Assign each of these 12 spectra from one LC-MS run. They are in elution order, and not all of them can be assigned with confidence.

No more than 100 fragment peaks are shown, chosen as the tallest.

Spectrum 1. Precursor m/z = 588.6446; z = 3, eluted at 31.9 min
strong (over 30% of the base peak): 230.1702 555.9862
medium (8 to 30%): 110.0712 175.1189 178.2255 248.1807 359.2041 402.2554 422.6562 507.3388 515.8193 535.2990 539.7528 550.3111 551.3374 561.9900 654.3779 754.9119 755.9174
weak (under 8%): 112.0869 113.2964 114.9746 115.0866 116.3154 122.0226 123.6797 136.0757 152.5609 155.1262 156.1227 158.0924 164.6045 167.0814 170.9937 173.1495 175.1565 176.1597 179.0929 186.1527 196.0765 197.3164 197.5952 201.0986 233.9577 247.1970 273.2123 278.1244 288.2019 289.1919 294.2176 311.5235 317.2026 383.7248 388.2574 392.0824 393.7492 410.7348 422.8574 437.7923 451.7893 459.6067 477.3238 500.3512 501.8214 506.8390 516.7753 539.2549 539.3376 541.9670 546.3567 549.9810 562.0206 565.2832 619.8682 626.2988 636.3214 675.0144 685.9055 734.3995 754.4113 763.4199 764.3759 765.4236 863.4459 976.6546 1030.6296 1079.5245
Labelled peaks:
* 175.1189 = y(1)
* 359.2041 = y(3)
* 294.2176 = b(1) 2+
* 402.2554 = b(3) 2+
* 451.7893 = b(4) 2+
* 1030.6296 = b(5)
* 515.8193 = b(5) 2+
* 551.3374 = b(6) 2+
* 619.8682 = b(7) 2+
* 158.0924 = y(1)-NH3
* 565.2832 = y(5)-H3PO4
* 636.3214 = y(6)-H3PO4
* 764.3759 = y(7)-H3PO4
* 863.4459 = y(8)-H3PO4
* 1079.5245 = y(10)-H3PO4
* 654.3779 = b(8)-H3PO4 2+
* 555.9862 = precursor-H3PO4 3+
* 110.0712 = H immonium
* 112.0869 = R-NH3 immonium
* 230.1702 = whole tag
Peptide: (+229.16)-K(+229.16)SEVQAHS(+79.97)PSR, firm
Precursor error: -0.7 ppm | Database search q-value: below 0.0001 | From protein: Microtubule-associated protein 2 (Map2, P20357) | Location: 1478-1488

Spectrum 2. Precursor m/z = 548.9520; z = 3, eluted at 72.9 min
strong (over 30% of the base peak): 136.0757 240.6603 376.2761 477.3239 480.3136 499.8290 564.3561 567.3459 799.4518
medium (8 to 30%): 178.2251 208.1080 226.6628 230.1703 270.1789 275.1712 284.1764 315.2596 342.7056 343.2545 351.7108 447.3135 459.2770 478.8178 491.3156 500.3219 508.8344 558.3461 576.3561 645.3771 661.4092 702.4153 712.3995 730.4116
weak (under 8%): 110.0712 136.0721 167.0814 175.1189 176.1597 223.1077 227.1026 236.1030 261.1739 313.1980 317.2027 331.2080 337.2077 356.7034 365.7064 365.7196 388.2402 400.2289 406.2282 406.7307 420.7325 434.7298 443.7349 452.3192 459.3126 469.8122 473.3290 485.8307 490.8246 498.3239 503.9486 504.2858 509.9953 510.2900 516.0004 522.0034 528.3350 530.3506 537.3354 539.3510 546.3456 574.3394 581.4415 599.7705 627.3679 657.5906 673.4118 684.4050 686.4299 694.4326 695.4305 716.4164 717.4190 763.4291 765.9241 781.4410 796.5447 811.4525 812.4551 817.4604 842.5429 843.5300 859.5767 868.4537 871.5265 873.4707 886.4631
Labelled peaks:
* 376.2761 = y(1)
* 477.3239 = y(2)
* 564.3561 = y(3)
* 661.4092 = y(4)
* 331.2080 = y(4) 2+
* 343.2545 = b(1)
* 480.3136 = b(2)
* 240.6603 = b(2) 2+
* 567.3459 = b(3)
* 284.1764 = b(3) 2+
* 730.4116 = b(4)
* 365.7064 = b(4) 2+
* 459.3126 = y(2)-H2O
* 546.3456 = y(3)-H2O
* 365.7196 = y(5)-H3PO4 2+
* 817.4604 = y(6)-H3PO4
* 275.1712 = b(3)-H2O 2+
* 712.3995 = b(4)-H2O
* 356.7034 = b(4)-H2O 2+
* 886.4631 = b(6)-H3PO4
* 443.7349 = b(6)-H3PO4 2+
* 315.2596 = a(1)
* 452.3192 = a(2)
* 539.3510 = a(3)
* 702.4153 = a(4)
* 110.0712 = H immonium
* 136.0757 = Y immonium
* 230.1703 = whole tag
Peptide: (+229.16)-LHSYSS(+79.97)PSTK(+229.16), good; or (+229.16)-LHSYS(+79.97)SPSTK(+229.16), speculative
Positional isomers that this scan does not fully resolve.
Precursor error: +1.0 ppm | From protein: RNA-binding protein 15 (Rbm15, Q0VBL3) | Location: 122-131

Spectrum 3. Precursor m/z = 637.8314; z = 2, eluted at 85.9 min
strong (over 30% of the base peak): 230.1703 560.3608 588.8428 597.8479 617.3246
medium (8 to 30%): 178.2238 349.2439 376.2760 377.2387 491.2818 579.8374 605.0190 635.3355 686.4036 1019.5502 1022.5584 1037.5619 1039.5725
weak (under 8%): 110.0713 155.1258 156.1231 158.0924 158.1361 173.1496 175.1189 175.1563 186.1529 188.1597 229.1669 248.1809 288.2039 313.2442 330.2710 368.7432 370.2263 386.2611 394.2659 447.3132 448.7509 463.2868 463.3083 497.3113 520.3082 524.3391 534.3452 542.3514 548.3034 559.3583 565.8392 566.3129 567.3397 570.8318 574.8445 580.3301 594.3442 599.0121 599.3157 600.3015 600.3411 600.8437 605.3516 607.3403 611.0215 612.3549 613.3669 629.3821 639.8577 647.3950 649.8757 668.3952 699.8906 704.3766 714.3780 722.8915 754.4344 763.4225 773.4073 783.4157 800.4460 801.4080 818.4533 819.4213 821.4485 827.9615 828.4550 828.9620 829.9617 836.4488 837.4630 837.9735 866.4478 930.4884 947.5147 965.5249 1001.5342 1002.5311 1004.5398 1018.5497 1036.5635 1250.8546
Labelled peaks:
* 376.2760 = y(1)
* 463.3083 = y(2)
* 560.3608 = y(3)
* 377.2387 = b(1)
* 491.2818 = b(2)
* 548.3034 = b(3)
* 542.3514 = y(3)-H2O
* 629.3821 = y(4)-H3PO4
* 686.4036 = y(5)-H3PO4
* 800.4460 = y(6)-H3PO4
* 617.3246 = b(4)-H3PO4
* 714.3780 = b(5)-H3PO4
* 801.4080 = b(6)-H3PO4
* 349.2439 = a(1)
* 463.2868 = a(2)
* 520.3082 = a(3)
* 588.8428 = precursor-H3PO4 2+
* 230.1703 = whole tag
Peptide: (+229.16)-FNGS(+79.97)PSK(+229.16), firm
Precursor error: +0.7 ppm | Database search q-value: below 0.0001 | From protein: Retinoblastoma-like protein 1 (Rbl1, Q64701) | Location: 1001-1007

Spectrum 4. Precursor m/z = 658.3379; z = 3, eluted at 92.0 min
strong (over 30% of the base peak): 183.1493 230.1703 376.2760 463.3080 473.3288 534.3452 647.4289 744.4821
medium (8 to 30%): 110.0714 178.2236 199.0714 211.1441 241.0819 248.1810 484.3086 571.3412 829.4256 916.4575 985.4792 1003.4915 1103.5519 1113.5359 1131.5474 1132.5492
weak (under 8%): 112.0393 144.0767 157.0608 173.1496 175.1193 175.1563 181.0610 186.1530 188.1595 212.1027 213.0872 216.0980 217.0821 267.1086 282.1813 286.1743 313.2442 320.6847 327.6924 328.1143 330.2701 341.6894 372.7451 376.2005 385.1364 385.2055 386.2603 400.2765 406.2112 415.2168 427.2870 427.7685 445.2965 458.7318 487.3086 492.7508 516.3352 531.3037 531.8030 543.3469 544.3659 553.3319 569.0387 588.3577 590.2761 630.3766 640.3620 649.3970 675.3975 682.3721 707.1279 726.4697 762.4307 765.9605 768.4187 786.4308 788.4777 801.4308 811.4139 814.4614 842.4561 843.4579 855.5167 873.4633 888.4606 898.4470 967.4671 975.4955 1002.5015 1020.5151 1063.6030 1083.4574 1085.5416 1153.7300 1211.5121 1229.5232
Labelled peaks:
* 376.2760 = y(1)
* 463.3080 = y(2)
* 534.3452 = y(3)
* 647.4289 = y(4)
* 744.4821 = y(5)
* 372.7451 = y(5) 2+
* 1229.5232 = b(9)
* 445.2965 = y(2)-H2O
* 516.3352 = y(3)-H2O
* 726.4697 = y(5)-H2O
* 855.5167 = y(6)-NH3
* 427.7685 = y(6)-H2O 2+
* 241.0819 = b(2)-H3PO4
* 328.1143 = b(3)-H3PO4
* 385.1364 = b(4)-H3PO4
* 829.4256 = b(6)-H3PO4
* 415.2168 = b(6)-H3PO4 2+
* 916.4575 = b(7)-H3PO4
* 458.7318 = b(7)-H3PO4 2+
* 1003.4915 = b(8)-H3PO4
* 1083.4574 = b(8)-H2O
* 1131.5474 = b(9)-H3PO4
* 1211.5121 = b(9)-H2O
* 183.1493 = int(PL-CO)
* 199.0714 = int(ES-H2O)
* 211.1441 = int(PL)
* 216.0980 = int(SQ)
* 217.0821 = int(ES)
* 282.1813 = int(PLA)
* 230.1703 = whole tag
* 1132.5492 = b(9)-H3PO4 M+1
Peptide: (+42.01)-S(+79.97)ESGSK(+229.16)SSQPLASK(+229.16), good; or (+42.01)-SES(+79.97)GSK(+229.16)SSQPLASK(+229.16), speculative
Positional isomers that this scan does not fully resolve.
Precursor error: -0.1 ppm

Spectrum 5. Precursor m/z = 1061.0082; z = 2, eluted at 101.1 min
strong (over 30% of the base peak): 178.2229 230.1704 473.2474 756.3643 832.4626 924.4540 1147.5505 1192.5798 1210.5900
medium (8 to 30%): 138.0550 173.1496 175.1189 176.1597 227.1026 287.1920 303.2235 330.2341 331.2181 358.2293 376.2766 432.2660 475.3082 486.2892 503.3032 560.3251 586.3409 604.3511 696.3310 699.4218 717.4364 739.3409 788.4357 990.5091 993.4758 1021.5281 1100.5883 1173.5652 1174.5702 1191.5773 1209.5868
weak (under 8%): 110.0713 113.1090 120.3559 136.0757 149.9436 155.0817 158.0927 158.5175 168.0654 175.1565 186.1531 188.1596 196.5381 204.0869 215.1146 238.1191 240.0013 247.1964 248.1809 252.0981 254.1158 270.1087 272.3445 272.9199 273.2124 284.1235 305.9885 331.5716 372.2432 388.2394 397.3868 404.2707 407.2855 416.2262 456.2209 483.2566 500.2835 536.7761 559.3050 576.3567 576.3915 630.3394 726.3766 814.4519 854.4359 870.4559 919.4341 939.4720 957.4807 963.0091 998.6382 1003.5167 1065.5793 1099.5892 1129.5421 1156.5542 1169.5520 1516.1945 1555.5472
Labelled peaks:
* 175.1189 = y(1)
* 416.2262 = y(4)
* 473.2474 = y(5)
* 756.3643 = y(8)
* 924.4540 = y(10)
* 331.2181 = b(1)
* 432.2660 = b(2)
* 503.3032 = b(3)
* 604.3511 = b(4)
* 717.4364 = b(5)
* 832.4626 = b(6)
* 158.0927 = y(1)-NH3
* 215.1146 = y(2)-NH3
* 456.2209 = y(5)-NH3
* 739.3409 = y(8)-NH3
* 993.4758 = y(11)-H3PO4
* 1191.5773 = y(13)-H3PO4
* 586.3409 = b(4)-H2O
* 699.4218 = b(5)-H2O
* 814.4519 = b(6)-H2O
* 1099.5892 = b(9)-H3PO4
* 303.2235 = a(1)
* 404.2707 = a(2)
* 475.3082 = a(3)
* 576.3567 = a(4)
* 284.1235 = int(PGE)
* 230.1704 = whole tag
* 1192.5798 = y(13)-H3PO4 M+1
Peptide: (+229.16)-TTATLDPTS(+79.97)PAPGEGPSGR, good
Precursor error: +1.3 ppm | From protein: TCF3 fusion partner homolog (Tfpt, Q3U1J1) | Location: 172-190

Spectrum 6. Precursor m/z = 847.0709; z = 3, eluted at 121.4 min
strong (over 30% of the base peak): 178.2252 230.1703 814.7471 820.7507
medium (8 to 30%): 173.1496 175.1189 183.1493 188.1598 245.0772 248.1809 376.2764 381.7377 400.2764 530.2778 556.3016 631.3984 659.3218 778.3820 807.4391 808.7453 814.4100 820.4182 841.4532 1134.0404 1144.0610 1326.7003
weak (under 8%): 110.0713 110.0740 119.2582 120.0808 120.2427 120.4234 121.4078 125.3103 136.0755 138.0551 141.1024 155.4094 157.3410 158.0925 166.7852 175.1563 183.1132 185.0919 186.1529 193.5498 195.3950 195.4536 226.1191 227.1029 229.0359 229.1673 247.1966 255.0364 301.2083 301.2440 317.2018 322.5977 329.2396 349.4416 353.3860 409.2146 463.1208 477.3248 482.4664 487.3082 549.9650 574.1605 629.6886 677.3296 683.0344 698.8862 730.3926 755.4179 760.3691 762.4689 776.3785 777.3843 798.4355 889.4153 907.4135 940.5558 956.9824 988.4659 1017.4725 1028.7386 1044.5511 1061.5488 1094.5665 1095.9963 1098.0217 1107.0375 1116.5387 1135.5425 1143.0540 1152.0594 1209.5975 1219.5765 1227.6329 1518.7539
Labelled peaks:
* 376.2764 = y(1)
* 477.3248 = y(2)
* 762.4689 = y(4)
* 381.7377 = y(4) 2+
* 556.3016 = y(7) 2+
* 317.2018 = b(1)
* 677.3296 = b(5)
* 1094.5665 = y(7)-NH3
* 1209.5975 = y(8)-NH3
* 530.2778 = b(4)-H2O
* 659.3218 = b(5)-H2O
* 760.3691 = b(6)-H3PO4
* 889.4153 = b(7)-H3PO4
* 1017.4725 = b(8)-H3PO4
* 1116.5387 = b(9)-H3PO4
* 814.4100 = precursor-H3PO4 3+
* 120.0808 = F immonium
* 230.1703 = whole tag
Peptide: (+229.16)-SSGSET(+79.97)EQVVDFSDRETK(+229.16), fair; or (+229.16)-SSGS(+79.97)ETEQVVDFSDRETK(+229.16), speculative; or (+229.16)-SS(+79.97)GSETEQVVDFSDRETK(+229.16), speculative
Positional isomers that this scan does not fully resolve.
From protein: Histone acetyltransferase KAT7 (Kat7, Q5SVQ0) | Location: 101-118

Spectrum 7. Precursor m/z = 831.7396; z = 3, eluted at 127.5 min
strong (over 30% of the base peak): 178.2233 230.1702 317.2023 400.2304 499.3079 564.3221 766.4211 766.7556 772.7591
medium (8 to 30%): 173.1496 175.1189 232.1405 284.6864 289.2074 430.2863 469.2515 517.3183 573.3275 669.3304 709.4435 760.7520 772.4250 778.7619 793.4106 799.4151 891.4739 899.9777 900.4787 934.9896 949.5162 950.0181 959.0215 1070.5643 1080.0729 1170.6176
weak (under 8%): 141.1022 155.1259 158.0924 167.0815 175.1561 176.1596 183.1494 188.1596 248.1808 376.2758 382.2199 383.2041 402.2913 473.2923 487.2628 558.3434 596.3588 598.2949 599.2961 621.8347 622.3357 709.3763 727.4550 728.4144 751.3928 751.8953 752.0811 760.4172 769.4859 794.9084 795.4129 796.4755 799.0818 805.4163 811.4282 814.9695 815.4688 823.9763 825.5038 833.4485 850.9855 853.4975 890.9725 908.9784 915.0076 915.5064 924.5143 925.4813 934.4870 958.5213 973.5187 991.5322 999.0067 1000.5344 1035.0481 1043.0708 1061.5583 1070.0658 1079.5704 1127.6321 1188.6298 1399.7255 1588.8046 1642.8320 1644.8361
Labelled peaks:
* 175.1189 = y(1)
* 232.1405 = y(2)
* 400.2304 = y(4)
* 317.2023 = b(1)
* 430.2863 = b(2)
* 158.0924 = y(1)-NH3
* 382.2199 = y(4)-H2O
* 383.2041 = y(4)-NH3
* 469.2515 = y(5)-H3PO4
* 598.2949 = y(6)-H3PO4
* 669.3304 = y(7)-H3PO4
* 1127.6321 = y(9)-H3PO4
* 564.3221 = y(9)-H3PO4 2+
* 621.8347 = y(10)-H3PO4 2+
* 751.3928 = y(13)-H3PO4 2+
* 1588.8046 = y(14)-H3PO4
* 794.9084 = y(14)-H3PO4 2+
* 899.9777 = y(16)-H3PO4 2+
* 499.3079 = b(3)-H3PO4
* 596.3588 = b(4)-H3PO4
* 709.4435 = b(5)-H3PO4
* 796.4755 = b(6)-H3PO4
* 853.4975 = b(7)-H3PO4
* 1170.6176 = b(10)-H3PO4
* 814.9695 = b(12)-H3PO4 2+
* 915.0076 = b(14)-H3PO4 2+
* 289.2074 = a(1)
* 402.2913 = a(2)
* 799.0818 = precursor-H3PO4 3+
* 558.3434 = int(K(+229.16)AE)
* 230.1702 = whole tag
* 622.3357 = y(10)-H3PO4 2+ M+1
* 751.8953 = y(13)-H3PO4 2+ M+1
* 795.4129 = y(14)-H3PO4 2+ M+1
* 815.4688 = b(12)-H3PO4 2+ M+1
* 900.4787 = y(16)-H3PO4 2+ M+1
Peptide: (+229.16)-SLS(+79.97)PLSGTTDTK(+229.16)AES(+79.97)PAGR, fair; or (+229.16)-SLSPLS(+79.97)GTTDTK(+229.16)AES(+79.97)PAGR, speculative
Positional isomers that this scan does not fully resolve.
From protein: Apoptotic chromatin condensation inducer in the nucleus (Acin1, Q9JIX8) | Location: 477-495

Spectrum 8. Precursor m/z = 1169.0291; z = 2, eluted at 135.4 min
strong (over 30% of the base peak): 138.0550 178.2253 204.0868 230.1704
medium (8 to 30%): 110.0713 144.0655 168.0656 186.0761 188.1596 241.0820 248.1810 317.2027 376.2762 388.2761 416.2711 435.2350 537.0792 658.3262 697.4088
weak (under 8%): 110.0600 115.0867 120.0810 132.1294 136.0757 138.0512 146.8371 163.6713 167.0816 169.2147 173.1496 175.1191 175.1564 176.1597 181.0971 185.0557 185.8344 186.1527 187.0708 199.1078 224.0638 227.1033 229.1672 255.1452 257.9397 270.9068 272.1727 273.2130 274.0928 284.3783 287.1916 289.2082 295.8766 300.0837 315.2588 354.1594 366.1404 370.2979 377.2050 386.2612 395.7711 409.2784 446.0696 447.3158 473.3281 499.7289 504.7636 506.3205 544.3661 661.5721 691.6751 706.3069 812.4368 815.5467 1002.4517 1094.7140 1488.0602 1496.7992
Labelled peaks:
* 376.2762 = y(1)
* 697.4088 = y(4)
* 812.4368 = y(5)
* 317.2027 = b(1)
* 416.2711 = b(2)
* 506.3205 = y(2)-NH3
* 706.3069 = y(11)-H3PO4 2+
* 289.2082 = a(1)
* 388.2761 = a(2)
* 120.0810 = F immonium
* 230.1704 = whole tag
Peptide: (+229.16)-SVPTVDS(+79.97)GNEDDDSSFK(+229.16), tentative; or (+229.16)-SVPT(+79.97)VDSGNEDDDSSFK(+229.16), speculative
Positional isomers that this scan does not fully resolve.
From protein: Eukaryotic translation initiation factor 5B (Eif5b, Q05D44) | Location: 209-225

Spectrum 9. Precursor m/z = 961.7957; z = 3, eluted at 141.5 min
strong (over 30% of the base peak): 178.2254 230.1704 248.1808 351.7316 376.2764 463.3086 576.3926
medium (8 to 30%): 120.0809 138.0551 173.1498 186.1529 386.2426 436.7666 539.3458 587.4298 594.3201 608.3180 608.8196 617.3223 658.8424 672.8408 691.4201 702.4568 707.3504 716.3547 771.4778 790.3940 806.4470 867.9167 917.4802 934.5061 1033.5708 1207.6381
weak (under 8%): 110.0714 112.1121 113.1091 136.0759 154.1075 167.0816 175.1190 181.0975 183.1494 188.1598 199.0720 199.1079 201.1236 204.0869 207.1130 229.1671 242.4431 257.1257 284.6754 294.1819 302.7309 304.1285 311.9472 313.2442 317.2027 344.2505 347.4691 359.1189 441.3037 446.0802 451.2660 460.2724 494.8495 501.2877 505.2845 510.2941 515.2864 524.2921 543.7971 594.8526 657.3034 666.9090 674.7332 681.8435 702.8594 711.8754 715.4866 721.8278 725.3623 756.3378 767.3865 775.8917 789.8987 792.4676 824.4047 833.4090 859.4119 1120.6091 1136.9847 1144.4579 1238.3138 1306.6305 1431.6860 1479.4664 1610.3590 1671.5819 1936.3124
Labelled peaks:
* 376.2764 = y(1)
* 463.3086 = y(2)
* 576.3926 = y(3)
* 691.4201 = y(4)
* 806.4470 = y(5)
* 934.5061 = y(6)
* 1033.5708 = y(7)
* 1120.6091 = y(8)
* 1207.6381 = y(9)
* 587.4298 = b(1)
* 702.4568 = b(2)
* 351.7316 = b(2) 2+
* 657.3034 = b(7) 2+
* 721.8278 = b(8) 2+
* 917.4802 = y(6)-NH3
* 771.4778 = b(3)-H3PO4
* 386.2426 = b(3)-H3PO4 2+
* 515.2864 = b(5)-H3PO4 2+
* 543.7971 = b(6)-H3PO4 2+
* 608.3180 = b(7)-H3PO4 2+
* 672.8408 = b(8)-H3PO4 2+
* 716.3547 = b(9)-H3PO4 2+
* 756.3378 = b(9)-H2O 2+
* 833.4090 = b(11)-H3PO4 2+
* 359.1189 = int(QDD)
* 120.0809 = F immonium
* 230.1704 = whole tag
* 608.8196 = b(7)-H3PO4 2+ M+1
Peptide: (+229.16)-K(+229.16)DS(+79.97)EEGEESFSSVQDDLSK(+229.16), firm
Precursor error: -0.9 ppm | From protein: Replication factor C subunit 1 (Rfc1, P35601) | Location: 242-260

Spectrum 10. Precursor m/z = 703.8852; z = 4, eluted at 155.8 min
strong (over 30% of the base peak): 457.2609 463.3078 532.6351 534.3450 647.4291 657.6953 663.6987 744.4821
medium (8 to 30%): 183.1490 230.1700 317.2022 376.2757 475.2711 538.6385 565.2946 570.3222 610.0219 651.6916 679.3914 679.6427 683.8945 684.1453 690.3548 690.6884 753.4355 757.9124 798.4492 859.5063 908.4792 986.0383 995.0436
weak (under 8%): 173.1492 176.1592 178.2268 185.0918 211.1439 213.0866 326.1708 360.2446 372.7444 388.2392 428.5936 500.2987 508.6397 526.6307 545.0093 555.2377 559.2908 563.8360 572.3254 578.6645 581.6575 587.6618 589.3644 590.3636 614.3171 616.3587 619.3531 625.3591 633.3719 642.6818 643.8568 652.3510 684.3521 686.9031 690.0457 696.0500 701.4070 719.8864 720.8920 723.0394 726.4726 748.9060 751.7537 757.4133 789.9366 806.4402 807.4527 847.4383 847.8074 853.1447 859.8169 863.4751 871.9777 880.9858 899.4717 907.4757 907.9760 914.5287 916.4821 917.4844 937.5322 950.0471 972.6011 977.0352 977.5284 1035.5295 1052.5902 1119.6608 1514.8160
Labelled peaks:
* 376.2757 = y(1)
* 463.3078 = y(2)
* 534.3450 = y(3)
* 647.4291 = y(4)
* 744.4821 = y(5)
* 372.7444 = y(5) 2+
* 859.5063 = y(6)
* 972.6011 = y(7)
* 1119.6608 = y(8)
* 753.4355 = y(16) 3+
* 317.2022 = b(1)
* 388.2392 = b(2)
* 555.2377 = b(3)
* 847.4383 = b(11) 2+
* 565.2946 = b(11) 3+
* 614.3171 = b(12) 3+
* 690.3548 = b(14) 3+
* 726.4726 = y(5)-H2O
* 457.2609 = b(3)-H3PO4
* 563.8360 = b(7)-H3PO4 2+
* 798.4492 = b(11)-H3PO4 2+
* 871.9777 = b(12)-H3PO4 2+
* 986.0383 = b(14)-H3PO4 2+
* 360.2446 = a(2)
* 679.3914 = precursor-H3PO4 4+
* 183.1490 = int(PL-CO)
* 185.0918 = int(PS)
* 211.1439 = int(PL)
* 213.0866 = int(DP)
* 326.1708 = int(IDP)
* 230.1700 = whole tag
* 679.6427 = precursor-H3PO4 4+ M+1
* 690.6884 = b(14) 3+ M+1
Peptide: (+229.16)-SAS(+79.97)PSQK(+229.16)RPTDFIDPLASK(+229.16), tentative; or (+229.16)-SASPS(+79.97)QK(+229.16)RPTDFIDPLASK(+229.16), tentative
Positional isomers that this scan does not fully resolve.
From protein: RNA polymerase II elongation factor ELL (Ell, O08856) | Location: 308-326

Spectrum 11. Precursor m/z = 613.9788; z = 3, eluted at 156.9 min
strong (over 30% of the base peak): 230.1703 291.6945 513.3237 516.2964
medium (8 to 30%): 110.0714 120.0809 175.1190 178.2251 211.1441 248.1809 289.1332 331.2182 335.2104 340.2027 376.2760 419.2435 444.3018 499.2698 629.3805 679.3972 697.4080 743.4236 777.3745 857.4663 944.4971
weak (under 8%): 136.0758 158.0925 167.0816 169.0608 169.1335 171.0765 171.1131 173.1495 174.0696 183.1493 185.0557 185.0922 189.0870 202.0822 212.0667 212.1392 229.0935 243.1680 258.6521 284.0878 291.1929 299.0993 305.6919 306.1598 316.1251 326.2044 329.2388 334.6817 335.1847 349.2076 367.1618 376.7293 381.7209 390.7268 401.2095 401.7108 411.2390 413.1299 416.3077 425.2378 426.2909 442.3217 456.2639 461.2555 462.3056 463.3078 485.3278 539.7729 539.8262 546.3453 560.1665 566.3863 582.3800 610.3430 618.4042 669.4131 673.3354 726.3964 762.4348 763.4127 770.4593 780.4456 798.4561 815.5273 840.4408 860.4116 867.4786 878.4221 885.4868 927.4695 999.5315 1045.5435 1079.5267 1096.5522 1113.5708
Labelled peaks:
* 175.1190 = y(1)
* 306.1598 = y(2)
* 419.2435 = y(3)
* 516.2964 = y(4)
* 258.6521 = y(4) 2+
* 629.3805 = y(5)
* 743.4236 = y(6)
* 857.4663 = y(7)
* 944.4971 = y(8)
* 1045.5435 = y(9)
* 331.2182 = b(1)
* 444.3018 = b(2)
* 158.0925 = y(1)-NH3
* 289.1332 = y(2)-NH3
* 499.2698 = y(4)-NH3
* 726.3964 = y(6)-NH3
* 840.4408 = y(7)-NH3
* 927.4695 = y(8)-NH3
* 426.2909 = b(2)-H2O
* 513.3237 = b(3)-H3PO4
* 697.4080 = b(5)-H3PO4
* 777.3745 = b(5)-H2O
* 798.4561 = b(6)-H3PO4
* 878.4221 = b(6)-H2O
* 885.4868 = b(7)-H3PO4
* 999.5315 = b(8)-H3PO4
* 1113.5708 = b(9)-H3PO4
* 416.3077 = a(2)
* 167.0816 = int(PS-H2O)
* 171.0765 = int(ST-H2O)
* 183.1493 = int(IP-CO)
* 185.0922 = int(PS)
* 189.0870 = int(ST)
* 202.0822 = int(SN)
* 211.1441 = int(IP)
* 229.0935 = int(NN)
* 316.1251 = int(SNN)
* 230.1703 = whole tag
Peptide: (+229.16)-TIS(+79.97)PSTSNNIPLMR, firm
Precursor error: -1.0 ppm | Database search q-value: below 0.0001

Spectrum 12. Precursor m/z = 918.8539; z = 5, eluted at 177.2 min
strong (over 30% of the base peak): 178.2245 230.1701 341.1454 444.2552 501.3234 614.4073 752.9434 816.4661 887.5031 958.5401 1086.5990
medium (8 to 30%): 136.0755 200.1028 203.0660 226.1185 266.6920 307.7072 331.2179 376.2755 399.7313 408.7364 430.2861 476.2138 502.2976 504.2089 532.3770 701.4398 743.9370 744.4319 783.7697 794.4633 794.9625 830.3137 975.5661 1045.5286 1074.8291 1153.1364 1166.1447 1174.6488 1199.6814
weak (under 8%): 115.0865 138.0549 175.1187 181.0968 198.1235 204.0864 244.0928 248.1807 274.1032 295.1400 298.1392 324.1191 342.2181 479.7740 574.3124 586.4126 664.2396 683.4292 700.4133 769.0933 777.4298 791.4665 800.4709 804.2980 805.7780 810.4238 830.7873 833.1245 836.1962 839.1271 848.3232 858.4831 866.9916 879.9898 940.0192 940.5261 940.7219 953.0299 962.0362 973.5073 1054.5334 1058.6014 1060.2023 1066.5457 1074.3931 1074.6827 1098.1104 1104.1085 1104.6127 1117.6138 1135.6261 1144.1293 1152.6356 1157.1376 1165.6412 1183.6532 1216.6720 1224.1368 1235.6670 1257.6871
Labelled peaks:
* 376.2755 = y(1)
* 532.3770 = y(2)
* 266.6920 = y(2) 2+
* 752.9434 = y(11) 2+
* 502.2976 = y(11) 3+
* 331.2179 = b(1)
* 430.2861 = b(2)
* 501.3234 = b(3)
* 614.4073 = b(4)
* 701.4398 = b(5)
* 816.4661 = b(6)
* 887.5031 = b(7)
* 958.5401 = b(8)
* 1086.5990 = b(9)
* 1199.6814 = b(10)
* 743.9370 = y(11)-H2O 2+
* 744.4319 = y(11)-NH3 2+
* 794.4633 = y(12)-H3PO4 2+
* 962.0362 = y(15)-H3PO4 2+
* 1174.6488 = y(20)-H3PO4 2+
* 683.4292 = b(5)-H2O
* 940.5261 = b(8)-H2O
* 586.4126 = a(4)
* 1058.6014 = a(9)
* 198.1235 = int(PQ-CO)
* 200.1028 = int(AQ)
* 203.0660 = int(SD)
* 226.1185 = int(PQ)
* 244.0928 = int(QD)
* 274.1032 = int(SDA)
* 341.1454 = int(PQD)
* 504.2089 = int(PQDY)
* 664.2396 = int(PQDYC(+57.02))
* 136.0755 = Y immonium
* 230.1701 = whole tag
* 794.9625 = y(12)-H3PO4 2+ M+1
Peptide: (+229.16)-TVAISDAAQLPQDYC(+57.02)TT(+79.97)PGGTLFSTT(+79.97)PGGTRIIYDRK(+229.16), tentative; or (+229.16)-TVAISDAAQLPQDY(+79.97)C(+57.02)TTPGGTLFSTT(+79.97)PGGTRIIYDRK(+229.16), speculative; or (+229.16)-TVAISDAAQLPQDYC(+57.02)T(+79.97)TPGGTLFSTT(+79.97)PGGTRIIYDRK(+229.16), speculative
Positional isomers that this scan does not fully resolve.

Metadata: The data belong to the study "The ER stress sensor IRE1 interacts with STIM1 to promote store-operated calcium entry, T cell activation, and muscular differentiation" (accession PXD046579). Species of origin: Mus musculus. Sample details: strain: mouse embryonic fibroblasts; material: cells; medium: 25 mM glucose medium; extract: Fe-NTA phosphopeptide enrichment; mixed genotypes: IRE1 knockout and IRE1 knockout with IRE1-HA re-expression. Digestion enzyme: trypsin. Instrument: Orbitrap Fusion Lumos (fragmentation by HCD).